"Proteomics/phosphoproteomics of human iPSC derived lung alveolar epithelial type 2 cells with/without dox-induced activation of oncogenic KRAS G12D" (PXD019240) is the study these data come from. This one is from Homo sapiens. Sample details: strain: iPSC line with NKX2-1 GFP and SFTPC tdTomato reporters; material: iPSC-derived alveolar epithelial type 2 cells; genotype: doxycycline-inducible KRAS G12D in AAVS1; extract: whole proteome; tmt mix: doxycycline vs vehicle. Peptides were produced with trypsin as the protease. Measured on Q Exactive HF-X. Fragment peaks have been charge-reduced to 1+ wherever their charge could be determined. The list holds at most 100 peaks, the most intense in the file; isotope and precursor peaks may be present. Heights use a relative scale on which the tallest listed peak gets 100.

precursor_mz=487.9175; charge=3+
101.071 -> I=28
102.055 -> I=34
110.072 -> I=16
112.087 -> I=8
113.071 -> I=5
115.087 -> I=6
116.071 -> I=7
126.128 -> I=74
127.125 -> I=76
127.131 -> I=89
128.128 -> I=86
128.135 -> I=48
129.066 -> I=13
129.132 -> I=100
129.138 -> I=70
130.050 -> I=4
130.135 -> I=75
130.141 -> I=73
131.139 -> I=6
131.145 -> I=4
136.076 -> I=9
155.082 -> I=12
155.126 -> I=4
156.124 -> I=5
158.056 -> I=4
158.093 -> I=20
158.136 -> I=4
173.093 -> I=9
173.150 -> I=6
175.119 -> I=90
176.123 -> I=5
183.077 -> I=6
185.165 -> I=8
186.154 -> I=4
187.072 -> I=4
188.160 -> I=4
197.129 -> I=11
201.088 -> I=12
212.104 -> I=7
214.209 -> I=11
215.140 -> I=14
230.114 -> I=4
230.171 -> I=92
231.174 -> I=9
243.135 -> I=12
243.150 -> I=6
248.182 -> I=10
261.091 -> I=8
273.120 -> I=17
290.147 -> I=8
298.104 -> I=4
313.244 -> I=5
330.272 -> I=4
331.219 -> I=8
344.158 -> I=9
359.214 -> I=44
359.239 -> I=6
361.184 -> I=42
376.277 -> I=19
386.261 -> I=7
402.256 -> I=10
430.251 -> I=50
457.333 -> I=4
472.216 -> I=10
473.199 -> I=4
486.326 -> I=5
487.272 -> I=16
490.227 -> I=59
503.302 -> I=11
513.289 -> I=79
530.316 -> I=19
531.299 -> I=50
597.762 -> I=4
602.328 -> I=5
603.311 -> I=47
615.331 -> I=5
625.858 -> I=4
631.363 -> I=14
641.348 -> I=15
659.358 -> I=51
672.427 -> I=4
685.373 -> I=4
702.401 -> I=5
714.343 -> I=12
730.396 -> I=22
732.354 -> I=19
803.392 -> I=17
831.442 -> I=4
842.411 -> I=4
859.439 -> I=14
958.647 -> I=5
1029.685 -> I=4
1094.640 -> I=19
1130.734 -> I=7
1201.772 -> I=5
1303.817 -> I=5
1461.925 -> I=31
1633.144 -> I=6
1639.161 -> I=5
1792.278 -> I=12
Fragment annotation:
101.071  imm(Q)
102.055  imm(E)
112.087  imm(R-NH3)
126.128  tag reporter
127.125  tag reporter
127.131  tag reporter
128.128  tag reporter
128.135  tag reporter
129.132  tag reporter
129.138  tag reporter
130.135  tag reporter
130.141  tag reporter
131.139  tag reporter
131.145  tag reporter
155.082  internal-AT-H2O
158.093  y1-NH3+
173.093  internal-AT
175.119  y1+
176.123  y1+ 13C
183.077  internal-AE-H2O
187.072  internal-AD
201.088  internal-AE
212.104  internal-TQ-H2O
215.140  internal-EI-CO
230.114  internal-TQ
230.171  intact tag
231.174  intact tag 13C
243.135  internal-EI
273.120  y2-NH3+
290.147  y2+
331.219  a1+
344.158  y3-NH3+
359.214  b1+
361.184  y3+
402.256  a2+
430.251  b2+
472.216  y4-H2O+
473.199  y4-NH3+
490.227  y4+
503.302  a3+
513.289  b3-H2O+
531.299  b3+
603.311  y5+
631.363  a4+
641.348  b4-H2O+
659.358  b4+
702.401  a5+
714.343  y6-H2O+
730.396  b5+
732.354  y6+
803.392  y7+
831.442  a6+
842.411  b6-NH3+
859.439  b6+
Candidates, best first:
* (+229.16)-EATQAEIEADR, 99%
Calculated monoisotopic mass: 1460.7310 Da; Backbone bonds with an ion: 10 of 10; Species: Homo sapiens